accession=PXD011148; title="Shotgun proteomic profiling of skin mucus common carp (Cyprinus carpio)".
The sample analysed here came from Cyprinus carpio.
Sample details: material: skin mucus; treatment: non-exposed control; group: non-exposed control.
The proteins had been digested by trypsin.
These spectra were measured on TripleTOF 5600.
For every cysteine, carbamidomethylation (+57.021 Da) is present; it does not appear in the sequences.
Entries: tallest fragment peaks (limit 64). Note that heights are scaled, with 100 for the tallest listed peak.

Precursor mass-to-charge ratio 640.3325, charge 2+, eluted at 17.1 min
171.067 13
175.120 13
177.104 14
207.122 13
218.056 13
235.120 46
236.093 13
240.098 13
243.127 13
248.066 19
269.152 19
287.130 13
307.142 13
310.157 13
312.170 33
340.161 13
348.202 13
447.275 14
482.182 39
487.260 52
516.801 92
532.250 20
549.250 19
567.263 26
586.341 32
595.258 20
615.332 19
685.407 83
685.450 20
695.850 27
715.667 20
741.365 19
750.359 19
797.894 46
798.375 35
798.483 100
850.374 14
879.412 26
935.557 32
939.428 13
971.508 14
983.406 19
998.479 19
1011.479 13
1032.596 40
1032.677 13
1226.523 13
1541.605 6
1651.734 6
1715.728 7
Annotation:
175.12  y1
487.26  y5
586.34  y6
685.41  y7
798.48  y8
935.56  y9
1032.60  y10
516.80  y10 2+
248.07  b2
482.18  b4
595.26  b5
312.17  y3-NH3
207.12  int PH-CO
235.12  int PH
348.20  int PHI
447.28  int PHIV
Proposed peptides: {"SCPHIVVGTPGR": 0.99}
Modifications: only the fixed ones
Elemental formula: C54H90N18O16S